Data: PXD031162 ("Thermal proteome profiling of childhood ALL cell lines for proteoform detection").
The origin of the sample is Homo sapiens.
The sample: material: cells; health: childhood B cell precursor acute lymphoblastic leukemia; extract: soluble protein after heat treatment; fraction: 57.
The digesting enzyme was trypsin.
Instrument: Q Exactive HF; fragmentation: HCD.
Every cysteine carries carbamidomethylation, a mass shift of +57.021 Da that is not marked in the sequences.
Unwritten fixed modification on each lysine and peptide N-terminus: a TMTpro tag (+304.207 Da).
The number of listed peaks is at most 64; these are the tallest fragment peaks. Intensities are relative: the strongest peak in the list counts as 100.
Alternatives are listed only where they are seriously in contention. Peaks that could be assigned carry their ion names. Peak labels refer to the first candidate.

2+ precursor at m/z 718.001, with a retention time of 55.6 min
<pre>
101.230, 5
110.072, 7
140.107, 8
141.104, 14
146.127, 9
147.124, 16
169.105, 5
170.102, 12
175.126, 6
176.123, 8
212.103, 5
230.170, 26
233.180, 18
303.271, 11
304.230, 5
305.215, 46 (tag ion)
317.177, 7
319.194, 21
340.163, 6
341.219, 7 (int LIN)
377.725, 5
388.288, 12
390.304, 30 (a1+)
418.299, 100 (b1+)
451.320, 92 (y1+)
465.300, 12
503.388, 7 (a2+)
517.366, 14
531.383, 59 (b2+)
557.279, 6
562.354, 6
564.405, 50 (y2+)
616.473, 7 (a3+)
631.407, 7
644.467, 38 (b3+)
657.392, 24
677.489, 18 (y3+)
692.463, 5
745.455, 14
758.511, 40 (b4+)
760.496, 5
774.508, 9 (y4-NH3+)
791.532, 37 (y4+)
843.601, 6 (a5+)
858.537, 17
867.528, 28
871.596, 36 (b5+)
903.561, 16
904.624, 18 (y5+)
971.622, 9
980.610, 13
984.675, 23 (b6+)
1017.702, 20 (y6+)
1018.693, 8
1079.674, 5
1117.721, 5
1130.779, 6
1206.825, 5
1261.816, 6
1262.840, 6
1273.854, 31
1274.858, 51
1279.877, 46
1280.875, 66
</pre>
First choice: LLINLLK - leaning, 70% or ILINLIK - doubtful, 20%
Precursor neutral mass: 1433.987 Da